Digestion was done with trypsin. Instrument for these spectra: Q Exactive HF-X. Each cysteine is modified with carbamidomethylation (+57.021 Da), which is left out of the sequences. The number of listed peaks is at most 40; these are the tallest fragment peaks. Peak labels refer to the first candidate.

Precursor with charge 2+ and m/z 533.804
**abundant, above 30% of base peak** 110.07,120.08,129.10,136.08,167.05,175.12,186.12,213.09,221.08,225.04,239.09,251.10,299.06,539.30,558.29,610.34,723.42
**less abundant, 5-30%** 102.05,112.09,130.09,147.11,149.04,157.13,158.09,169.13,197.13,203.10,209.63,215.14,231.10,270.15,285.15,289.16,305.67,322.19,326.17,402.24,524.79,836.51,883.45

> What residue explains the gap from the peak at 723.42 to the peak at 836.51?
The peaks are 113.09 apart, matching leucine or isoleucine (L/I) with residue mass 113.08.

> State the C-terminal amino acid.
Arginine [R].

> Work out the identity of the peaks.
y1 175.12; y2 289.16; y3 402.24; y4 539.30; y4++ 270.15; y5 610.34; y5++ 305.67; y6 723.42; y7 836.51; b2 231.10; y1-NH3 158.09; b2-H2O 213.09; b3-H2O 326.17; a1 102.05; a2 203.10; parent-H2O++ 524.79; int(TL-H2O) 197.13; int(TL) 215.14; int(LAH) 322.19; immonium H 110.07; immonium R-NH3 112.09

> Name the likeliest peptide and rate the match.
* ETLLAHLNR | near certain

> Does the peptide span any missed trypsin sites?
The peptide contains none.